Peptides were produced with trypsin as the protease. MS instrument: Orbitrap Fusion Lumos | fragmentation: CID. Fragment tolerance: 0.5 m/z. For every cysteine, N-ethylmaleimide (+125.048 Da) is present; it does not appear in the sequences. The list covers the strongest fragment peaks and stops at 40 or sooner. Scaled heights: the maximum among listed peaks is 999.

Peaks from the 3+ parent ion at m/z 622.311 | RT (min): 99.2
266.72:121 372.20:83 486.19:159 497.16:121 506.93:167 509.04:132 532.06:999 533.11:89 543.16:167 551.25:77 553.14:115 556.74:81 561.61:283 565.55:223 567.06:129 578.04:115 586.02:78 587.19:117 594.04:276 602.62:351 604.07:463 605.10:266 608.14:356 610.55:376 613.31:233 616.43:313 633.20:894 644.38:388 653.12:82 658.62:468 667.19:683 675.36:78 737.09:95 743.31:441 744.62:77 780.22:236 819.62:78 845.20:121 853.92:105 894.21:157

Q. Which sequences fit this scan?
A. RNLLFVCNFTPMER - 0.99

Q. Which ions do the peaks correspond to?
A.
ion	m/z
y4	532.06
y4^2	266.72
y5	633.20
y6	780.22
y7	894.21
y8^2	561.61
b4	497.16
b5	644.38
b6	743.31
b6^2	372.20
b7^2	486.19
b8^2	543.16
b10^2	667.19
precursor-H2O^3	616.43
y4 iso1	533.11

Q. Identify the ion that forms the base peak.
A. At m/z 532.06: y4, corresponding to the last 4 residues (PMER), charge 1+.

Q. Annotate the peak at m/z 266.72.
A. The peak at m/z 266.72 is y4^2: the last 4 residues (PMER), charge 2+.

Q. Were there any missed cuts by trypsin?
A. Number missed: 1, directly after R1.

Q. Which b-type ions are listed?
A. b4, b5, b6, b7, b8 and b10.